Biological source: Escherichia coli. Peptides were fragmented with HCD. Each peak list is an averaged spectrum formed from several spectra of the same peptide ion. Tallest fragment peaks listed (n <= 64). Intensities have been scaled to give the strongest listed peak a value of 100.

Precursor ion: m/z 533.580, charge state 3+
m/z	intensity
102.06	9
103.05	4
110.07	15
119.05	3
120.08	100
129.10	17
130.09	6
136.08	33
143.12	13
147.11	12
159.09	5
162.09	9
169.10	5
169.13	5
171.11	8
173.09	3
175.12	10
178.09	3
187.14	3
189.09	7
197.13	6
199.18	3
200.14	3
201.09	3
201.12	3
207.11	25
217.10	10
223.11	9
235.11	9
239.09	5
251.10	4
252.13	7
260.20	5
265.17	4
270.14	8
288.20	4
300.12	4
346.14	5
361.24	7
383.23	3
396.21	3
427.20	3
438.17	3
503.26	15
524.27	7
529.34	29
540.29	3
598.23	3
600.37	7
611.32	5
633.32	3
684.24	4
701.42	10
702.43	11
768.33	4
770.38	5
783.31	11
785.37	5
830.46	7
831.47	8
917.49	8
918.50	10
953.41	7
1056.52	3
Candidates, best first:
* YSYEASLM[Carbamyl]ALHDR (confidence 0.99)
Modified residues: carbamylation on M8; Chemical formula: C69H103N19O23S; Theoretical neutral mass: 1597.7195 Da; Share of listed intensity explained: 18%; Bond coverage: 7 of 12
Identified fragments: 102.06 [imm. E]; 110.07 [imm. H]; 136.08 [imm. Y]; 175.12 [y1]; 223.11 [a2]; 251.10 [b2]; 427.20 [y3]; 540.29 [y4]; 611.32 [y5]; 785.37 [y6]; 1056.52 [y9]